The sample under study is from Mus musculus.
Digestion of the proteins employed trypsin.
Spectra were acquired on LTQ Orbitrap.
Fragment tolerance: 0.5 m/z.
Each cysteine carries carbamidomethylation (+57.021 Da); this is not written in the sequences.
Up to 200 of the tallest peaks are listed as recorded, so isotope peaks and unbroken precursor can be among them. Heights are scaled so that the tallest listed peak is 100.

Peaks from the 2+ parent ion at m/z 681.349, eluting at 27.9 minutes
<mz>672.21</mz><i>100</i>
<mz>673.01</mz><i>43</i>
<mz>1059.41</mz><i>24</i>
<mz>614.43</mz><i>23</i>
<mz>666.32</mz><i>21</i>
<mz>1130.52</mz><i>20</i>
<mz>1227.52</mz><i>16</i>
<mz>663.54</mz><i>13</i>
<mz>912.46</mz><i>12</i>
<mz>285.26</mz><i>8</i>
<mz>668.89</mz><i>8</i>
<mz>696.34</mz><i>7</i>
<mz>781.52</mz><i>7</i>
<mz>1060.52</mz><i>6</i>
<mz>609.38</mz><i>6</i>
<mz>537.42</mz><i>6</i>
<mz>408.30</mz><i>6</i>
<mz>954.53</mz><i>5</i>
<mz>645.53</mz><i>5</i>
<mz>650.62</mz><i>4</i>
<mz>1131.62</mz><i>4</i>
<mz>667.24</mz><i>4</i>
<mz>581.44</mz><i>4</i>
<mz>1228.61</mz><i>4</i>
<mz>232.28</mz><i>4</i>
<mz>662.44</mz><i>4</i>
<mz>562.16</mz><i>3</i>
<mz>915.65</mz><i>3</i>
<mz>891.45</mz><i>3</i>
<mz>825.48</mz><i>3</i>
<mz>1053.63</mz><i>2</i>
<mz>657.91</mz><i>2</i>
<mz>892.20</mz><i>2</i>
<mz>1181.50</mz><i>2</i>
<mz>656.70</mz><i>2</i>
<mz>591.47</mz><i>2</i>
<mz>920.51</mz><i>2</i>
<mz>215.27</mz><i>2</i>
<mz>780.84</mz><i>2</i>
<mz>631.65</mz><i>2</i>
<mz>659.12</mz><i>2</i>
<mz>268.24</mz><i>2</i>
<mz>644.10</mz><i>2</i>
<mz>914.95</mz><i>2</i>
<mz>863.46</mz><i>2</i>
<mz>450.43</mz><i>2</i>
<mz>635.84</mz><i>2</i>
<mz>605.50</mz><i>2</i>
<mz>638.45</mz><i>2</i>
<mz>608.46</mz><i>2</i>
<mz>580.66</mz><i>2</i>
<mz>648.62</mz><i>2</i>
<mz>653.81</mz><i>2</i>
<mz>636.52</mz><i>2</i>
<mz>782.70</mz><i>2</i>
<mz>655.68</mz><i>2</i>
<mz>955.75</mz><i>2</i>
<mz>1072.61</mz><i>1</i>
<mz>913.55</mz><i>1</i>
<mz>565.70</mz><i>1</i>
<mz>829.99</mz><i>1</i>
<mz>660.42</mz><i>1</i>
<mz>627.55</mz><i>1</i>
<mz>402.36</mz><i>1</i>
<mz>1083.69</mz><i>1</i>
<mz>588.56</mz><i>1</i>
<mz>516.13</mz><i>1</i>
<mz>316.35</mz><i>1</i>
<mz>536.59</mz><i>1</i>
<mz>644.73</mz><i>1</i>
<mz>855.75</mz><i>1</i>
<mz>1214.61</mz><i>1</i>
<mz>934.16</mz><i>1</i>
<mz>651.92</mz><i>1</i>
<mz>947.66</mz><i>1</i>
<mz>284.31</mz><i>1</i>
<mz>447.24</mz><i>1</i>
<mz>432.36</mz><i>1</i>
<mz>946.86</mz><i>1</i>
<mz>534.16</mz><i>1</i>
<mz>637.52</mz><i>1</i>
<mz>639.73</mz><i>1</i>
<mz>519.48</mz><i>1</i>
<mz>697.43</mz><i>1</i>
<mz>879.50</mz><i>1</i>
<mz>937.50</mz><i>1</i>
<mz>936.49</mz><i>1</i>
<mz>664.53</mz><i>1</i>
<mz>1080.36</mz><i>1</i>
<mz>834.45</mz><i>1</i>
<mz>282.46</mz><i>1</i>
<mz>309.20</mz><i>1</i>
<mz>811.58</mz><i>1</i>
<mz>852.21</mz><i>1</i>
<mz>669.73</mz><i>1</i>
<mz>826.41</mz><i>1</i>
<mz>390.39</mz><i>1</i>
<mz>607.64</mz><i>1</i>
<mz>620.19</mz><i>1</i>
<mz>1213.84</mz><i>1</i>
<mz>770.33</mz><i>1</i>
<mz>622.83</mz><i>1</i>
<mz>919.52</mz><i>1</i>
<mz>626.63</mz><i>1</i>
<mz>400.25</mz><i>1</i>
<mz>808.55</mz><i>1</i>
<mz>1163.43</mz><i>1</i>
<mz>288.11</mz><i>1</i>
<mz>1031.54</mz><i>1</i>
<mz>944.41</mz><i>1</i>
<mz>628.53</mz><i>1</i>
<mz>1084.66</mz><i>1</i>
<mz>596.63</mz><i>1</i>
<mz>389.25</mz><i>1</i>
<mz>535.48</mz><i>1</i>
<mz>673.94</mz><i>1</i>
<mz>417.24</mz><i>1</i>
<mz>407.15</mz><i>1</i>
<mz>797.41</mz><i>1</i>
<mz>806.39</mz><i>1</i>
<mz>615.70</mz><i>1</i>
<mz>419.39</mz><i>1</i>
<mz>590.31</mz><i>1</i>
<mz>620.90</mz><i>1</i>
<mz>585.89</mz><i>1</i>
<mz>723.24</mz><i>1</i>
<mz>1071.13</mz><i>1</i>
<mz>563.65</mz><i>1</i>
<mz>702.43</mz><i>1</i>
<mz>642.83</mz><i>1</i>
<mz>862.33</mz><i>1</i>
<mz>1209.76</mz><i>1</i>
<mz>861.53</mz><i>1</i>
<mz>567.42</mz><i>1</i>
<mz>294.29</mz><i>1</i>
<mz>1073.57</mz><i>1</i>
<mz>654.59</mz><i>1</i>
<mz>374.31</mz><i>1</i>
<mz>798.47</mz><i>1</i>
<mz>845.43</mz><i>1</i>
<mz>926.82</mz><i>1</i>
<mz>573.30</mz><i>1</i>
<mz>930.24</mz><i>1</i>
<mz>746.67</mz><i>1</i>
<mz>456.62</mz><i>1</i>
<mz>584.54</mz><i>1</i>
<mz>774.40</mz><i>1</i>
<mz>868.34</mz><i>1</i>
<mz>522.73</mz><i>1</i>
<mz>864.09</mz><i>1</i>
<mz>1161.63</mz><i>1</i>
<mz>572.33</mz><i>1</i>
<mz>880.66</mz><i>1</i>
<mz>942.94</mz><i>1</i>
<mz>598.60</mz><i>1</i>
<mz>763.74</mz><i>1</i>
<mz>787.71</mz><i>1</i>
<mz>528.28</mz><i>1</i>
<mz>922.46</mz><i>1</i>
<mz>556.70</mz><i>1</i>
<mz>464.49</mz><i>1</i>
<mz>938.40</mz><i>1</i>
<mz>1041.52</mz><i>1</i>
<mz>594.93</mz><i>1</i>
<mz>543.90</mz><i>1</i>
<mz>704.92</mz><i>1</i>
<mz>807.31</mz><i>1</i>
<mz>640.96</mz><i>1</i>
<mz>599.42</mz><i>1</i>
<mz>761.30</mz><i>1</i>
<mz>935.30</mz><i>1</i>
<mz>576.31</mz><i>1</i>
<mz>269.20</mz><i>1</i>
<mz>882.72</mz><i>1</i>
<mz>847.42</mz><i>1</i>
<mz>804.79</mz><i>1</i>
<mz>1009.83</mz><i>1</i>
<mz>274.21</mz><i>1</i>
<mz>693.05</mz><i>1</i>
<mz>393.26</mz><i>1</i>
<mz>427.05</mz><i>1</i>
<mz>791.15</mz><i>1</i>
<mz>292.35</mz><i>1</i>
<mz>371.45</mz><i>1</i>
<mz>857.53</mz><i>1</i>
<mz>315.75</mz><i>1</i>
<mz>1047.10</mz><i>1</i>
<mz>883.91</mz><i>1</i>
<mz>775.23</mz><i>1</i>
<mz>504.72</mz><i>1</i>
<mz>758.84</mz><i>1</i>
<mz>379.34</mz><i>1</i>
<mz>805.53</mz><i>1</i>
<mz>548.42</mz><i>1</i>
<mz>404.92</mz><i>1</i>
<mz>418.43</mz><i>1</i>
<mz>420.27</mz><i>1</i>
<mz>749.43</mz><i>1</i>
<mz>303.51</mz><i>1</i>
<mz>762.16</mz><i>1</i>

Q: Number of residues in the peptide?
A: 11 amino acid residues.

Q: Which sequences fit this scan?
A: K[Label:13C(6)]PAFMDEEVQR[Label:13C(6)]
Reliability: 99%

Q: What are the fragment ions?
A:
m/z 672.21: precursor-18^2
m/z 1059.41: y_8
m/z 614.43: y_10^2
m/z 666.32: y_5
m/z 1130.52: y_9
m/z 1227.52: y_10
m/z 912.46: y_7
m/z 285.26: b_3-18
m/z 696.34: b_6
m/z 781.52: y_6
m/z 1060.52: y_8 13C
m/z 537.42: y_4
m/z 408.30: y_3
m/z 954.53: b_8
m/z 1131.62: y_9 13C
m/z 667.24: y_5 13C
m/z 581.44: b_5
m/z 1228.61: y_10 13C
m/z 232.28: b_2
m/z 825.48: b_7
m/z 1053.63: b_9
m/z 1181.50: b_10
m/z 215.27: b_2-17
m/z 782.70: y_6 13C
m/z 913.55: y_7 13C
m/z 697.43: b_6 13C
m/z 826.41: b_7 13C

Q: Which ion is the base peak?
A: You are looking at precursor-18^2 at m/z 672.21, which corresponds to the whole peptide after loss of water.

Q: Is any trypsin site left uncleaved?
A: No missed cleavages.

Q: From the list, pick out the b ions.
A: b2, b5, b6, b7, b8, b9 and b10.

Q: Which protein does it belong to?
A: Small ribosomal subunit protein mS22 (Mrps22, Q9CXW2), residues 66 to 76.